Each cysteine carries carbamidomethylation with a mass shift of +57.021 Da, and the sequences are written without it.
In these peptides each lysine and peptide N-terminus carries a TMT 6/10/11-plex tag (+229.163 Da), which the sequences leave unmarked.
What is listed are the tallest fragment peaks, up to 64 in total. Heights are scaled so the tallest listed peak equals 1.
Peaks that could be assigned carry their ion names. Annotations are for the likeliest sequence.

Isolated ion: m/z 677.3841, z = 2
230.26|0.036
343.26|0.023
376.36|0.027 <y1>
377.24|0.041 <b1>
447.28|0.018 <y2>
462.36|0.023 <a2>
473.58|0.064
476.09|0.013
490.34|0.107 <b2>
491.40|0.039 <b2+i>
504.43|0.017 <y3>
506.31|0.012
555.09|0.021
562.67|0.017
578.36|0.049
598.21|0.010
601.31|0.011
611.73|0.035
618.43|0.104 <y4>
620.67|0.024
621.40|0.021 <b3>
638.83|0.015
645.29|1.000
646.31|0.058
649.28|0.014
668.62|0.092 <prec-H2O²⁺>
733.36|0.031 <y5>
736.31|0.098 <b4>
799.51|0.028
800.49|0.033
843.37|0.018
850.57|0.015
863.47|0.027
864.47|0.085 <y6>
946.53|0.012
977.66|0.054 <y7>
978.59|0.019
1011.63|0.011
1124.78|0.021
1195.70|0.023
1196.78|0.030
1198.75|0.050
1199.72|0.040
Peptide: FIMDNGAK, 99%
Formula: C55[13C]8H102N12[15N]2O16S
Monoisotopic mass: 1352.7528 Da
Share of listed intensity explained: 30%
Backbone bonds with an ion: 7 of 7
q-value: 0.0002
Measured neutral mass: 1352.754 Da
Residues the ladder does not order: none

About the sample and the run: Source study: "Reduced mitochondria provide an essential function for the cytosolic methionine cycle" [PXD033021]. Sample source (organism): Paratrimastix pyriformis. Sample conditions: material: cells; tmt channels: differential centrifugation subcellular fractions (LOPIT). Enzyme: trypsin. Acquisition details: instrument Orbitrap Fusion, fragmentation CID. Expect fragment mass errors of up to 0.5 m/z.